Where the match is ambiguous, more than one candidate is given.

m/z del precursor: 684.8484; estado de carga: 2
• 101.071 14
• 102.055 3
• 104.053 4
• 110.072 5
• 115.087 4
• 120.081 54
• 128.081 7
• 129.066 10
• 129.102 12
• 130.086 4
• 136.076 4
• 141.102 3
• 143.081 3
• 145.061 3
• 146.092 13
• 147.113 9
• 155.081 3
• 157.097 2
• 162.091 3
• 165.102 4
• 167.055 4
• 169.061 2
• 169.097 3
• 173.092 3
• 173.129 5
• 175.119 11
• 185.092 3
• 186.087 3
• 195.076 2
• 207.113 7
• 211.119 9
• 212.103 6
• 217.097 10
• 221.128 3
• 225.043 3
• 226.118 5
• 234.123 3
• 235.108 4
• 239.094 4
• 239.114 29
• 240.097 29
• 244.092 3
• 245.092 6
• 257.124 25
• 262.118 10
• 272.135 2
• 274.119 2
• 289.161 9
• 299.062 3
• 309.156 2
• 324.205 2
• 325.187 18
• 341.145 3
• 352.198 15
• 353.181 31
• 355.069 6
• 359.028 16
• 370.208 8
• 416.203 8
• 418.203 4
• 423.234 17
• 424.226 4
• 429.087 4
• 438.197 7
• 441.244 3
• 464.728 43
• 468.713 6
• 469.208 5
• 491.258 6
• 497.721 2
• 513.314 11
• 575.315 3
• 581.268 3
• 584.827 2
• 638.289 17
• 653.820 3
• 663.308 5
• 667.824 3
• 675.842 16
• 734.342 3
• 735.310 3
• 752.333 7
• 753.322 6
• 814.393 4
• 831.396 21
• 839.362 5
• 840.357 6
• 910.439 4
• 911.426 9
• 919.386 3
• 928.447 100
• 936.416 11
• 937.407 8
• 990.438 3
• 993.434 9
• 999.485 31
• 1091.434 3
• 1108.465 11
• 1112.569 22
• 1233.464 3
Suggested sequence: QQIAPPNETNTR
Reliability: good, 95%
Other contenders: -
Calculated monoisotopic mass: 1367.6793 Da; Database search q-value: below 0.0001; Protein match: Lysine-specific demethylase 5 (Kdm5, Q9VMJ7); Position in protein: 353-364; Protein's organism: Drosophila melanogaster; Order taken from the database: N7-E8, T9-T11
Labelled peaks: 175.119 y(1) | 491.258 y(4) | 734.342 y(6) | 831.396 y(7) | 416.203 y(7)^2 | 928.447 y(8) | 464.728 y(8)^2 | 999.485 y(9) | 1112.569 y(10) | 257.124 b(2) | 370.208 b(3) | 441.244 b(4) | 910.439 y(8)-H2O | 911.426 y(8)-NH3 | 239.114 b(2)-H2O | 240.097 b(2)-NH3 | 352.198 b(3)-H2O | 353.181 b(3)-NH3 | 423.234 b(4)-H2O | 101.071 a(1) | 675.842 prec-H2O^2 | 141.102 int. AP-CO | 169.097 int. AP | 212.103 int. PN | 244.092 int. NE | 309.156 int. PPN | 341.145 int. PNE | 438.197 int. PPNE | 102.055 immonium E

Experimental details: The material is from Drosophila melanogaster. The enzyme used for digestion was trypsin. Fragment spectra were generated by HCD and measured on Q Exactive.